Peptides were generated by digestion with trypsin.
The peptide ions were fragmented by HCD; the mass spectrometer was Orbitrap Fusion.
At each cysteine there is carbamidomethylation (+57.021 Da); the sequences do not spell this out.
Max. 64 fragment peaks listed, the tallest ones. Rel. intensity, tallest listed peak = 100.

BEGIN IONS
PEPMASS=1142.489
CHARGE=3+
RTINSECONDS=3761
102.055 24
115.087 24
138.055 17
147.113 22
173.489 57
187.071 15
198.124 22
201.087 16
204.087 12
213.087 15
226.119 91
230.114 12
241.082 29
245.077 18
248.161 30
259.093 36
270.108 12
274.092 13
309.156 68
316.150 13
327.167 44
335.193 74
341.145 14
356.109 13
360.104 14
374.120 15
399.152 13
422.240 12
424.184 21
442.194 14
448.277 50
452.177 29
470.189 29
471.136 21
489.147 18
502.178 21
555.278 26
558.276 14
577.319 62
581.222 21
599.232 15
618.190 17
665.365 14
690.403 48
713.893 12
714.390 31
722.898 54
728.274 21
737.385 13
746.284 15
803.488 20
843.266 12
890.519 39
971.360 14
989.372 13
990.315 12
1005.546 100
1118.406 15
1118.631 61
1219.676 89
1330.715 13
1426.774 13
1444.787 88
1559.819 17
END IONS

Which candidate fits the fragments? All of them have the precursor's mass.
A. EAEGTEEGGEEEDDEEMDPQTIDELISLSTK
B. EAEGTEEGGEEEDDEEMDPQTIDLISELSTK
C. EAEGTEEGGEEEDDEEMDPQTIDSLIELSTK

Result: C, EAEGTEEGGEEEDDEEMDPQTIDSLIELSTK.

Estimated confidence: near certain, 99%
Interpreted peaks: a1 102.06, y1 147.11, internal EG 187.07, internal PQ-CO 198.12, b2 201.09, internal DP 213.09, internal PQ 226.12, internal QT 230.11, internal EE-H2O 241.08, internal ED 245.08, y2 248.16, internal EE 259.09, internal PQT-H2O 309.16, internal IDS 316.15, internal PQT 327.17, y3 335.19, internal DPQ 341.15, internal EED-H2O 356.11, internal EDD 360.10, internal EED 374.12, internal DPQT 442.19, y4 448.28, b5-H2O 470.19, internal EEDD 489.15, internal PQTID 555.28, y5 577.32, b6-H2O 599.23, y12-H2O++ 665.37, y6 690.40, y13-H2O++ 713.89, y13-NH3++ 714.39, y13++ 722.90, b7-H2O 728.27, b7 746.28, y7 803.49, y8 890.52, b10-H2O 971.36, b10 989.37, y9 1005.55, b11 1118.41, y10 1118.63, y11 1219.68, y12-NH3 1330.72, y13-H2O 1426.77, y13 1444.79, y14 1559.82